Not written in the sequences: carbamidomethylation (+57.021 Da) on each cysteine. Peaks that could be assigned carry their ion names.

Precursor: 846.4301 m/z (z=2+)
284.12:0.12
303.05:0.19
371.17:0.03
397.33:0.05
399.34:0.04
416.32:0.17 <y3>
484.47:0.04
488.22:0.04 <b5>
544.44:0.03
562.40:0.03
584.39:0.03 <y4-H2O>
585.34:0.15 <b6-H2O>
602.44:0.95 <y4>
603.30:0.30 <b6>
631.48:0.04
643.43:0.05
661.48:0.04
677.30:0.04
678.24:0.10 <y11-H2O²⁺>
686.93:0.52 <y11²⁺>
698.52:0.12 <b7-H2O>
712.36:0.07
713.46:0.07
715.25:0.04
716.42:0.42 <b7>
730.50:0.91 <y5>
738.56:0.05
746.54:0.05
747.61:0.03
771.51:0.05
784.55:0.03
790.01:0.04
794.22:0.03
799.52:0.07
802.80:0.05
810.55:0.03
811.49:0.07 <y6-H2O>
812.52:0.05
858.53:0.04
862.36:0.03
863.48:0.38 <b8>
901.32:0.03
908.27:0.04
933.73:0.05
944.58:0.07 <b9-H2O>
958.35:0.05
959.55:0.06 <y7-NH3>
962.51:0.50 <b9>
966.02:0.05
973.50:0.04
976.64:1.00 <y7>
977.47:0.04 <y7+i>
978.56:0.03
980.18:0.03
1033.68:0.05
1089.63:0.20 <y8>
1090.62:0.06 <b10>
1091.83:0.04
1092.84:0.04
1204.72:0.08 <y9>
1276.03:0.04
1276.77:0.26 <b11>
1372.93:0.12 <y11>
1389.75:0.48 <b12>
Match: (fo)-GFSPADIFVQWLQR
Reliability: probable
Elemental formula: C80H114N20O21
Intensity explained: 78%
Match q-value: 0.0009
Neutral mass: 1690.846 Da
Order not shown by the fragments: G1-S3, P4-A5, Q13-R14

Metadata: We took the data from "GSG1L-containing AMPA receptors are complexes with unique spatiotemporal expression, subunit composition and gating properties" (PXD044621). Sample species: Rattus norvegicus. Sample details: material: brain membranes; extract: affinity purified protein complexes, in-gel tryptic digest. Protease for the digest: trypsin. Mass spectrometer used: LTQ Orbitrap Elite. Expect fragment mass errors of up to 0.5 m/z.